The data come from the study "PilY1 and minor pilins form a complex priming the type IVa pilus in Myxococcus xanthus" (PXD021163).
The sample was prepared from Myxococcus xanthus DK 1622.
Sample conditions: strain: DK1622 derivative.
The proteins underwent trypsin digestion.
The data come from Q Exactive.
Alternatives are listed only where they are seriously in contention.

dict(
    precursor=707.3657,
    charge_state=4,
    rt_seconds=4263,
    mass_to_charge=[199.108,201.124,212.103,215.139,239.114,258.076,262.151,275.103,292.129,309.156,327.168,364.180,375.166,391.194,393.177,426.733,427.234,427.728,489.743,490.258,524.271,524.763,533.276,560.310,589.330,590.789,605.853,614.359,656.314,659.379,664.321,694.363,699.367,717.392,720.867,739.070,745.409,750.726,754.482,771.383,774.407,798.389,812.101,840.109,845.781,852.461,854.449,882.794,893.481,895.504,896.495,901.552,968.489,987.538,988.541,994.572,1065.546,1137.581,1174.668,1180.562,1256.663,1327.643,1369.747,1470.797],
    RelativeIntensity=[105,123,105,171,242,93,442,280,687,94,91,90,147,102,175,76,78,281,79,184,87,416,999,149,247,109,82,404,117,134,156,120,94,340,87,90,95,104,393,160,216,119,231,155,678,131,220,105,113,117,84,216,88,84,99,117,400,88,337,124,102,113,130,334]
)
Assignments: 262.151 -> y(2) +SR, 391.194 -> y(3) +E, 490.258 -> y(4) +V, 589.330 -> y(5) +V, 717.392 -> y(6) +Q, 854.449 -> y(7) +H, 427.728 -> y(7)++, 968.489 -> y(8) +N, 1065.546 -> y(9) +P, 533.276 -> y(9)++, 1180.562 -> y(10) +D, 590.789 -> y(10)++, 1327.643 -> y(11) +F, 664.321 -> y(11)++, 720.867 -> y(12)++ +L, 771.383 -> y(13)++ +T, 750.726 -> y(19)+++, 774.407 -> y(20)+++ +A, 812.101 -> y(21)+++ +L, 845.781 -> y(22)+++ +T, 292.129 -> b(2) +YQ, 393.177 -> b(3) +T, 524.271 -> y(9)-H2O++, 524.763 -> y(9)-NH3++, 275.103 -> b(2)-NH3, 375.166 -> b(3)-H2O, 201.124 -> int VT, 212.103 -> int PN, 215.139 -> int TL
What it could be:
1) YQTLADRPLQVTLFDPNHQVVESR: 99%
Elemental formula: C125H196N36O39; Theoretical neutral mass: 2825.4460 Da; Matched intensity: 60%; Bond coverage: 16 of 23; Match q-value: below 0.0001; Protein match: Alpha-2-macroglobulin (MXAN_2974, Q1D840); Organism: Myxococcus xanthus; Measured neutral mass: 2825.434 Da; Stretches of unproven order: Y1-Q2, D6-V11, S23-R24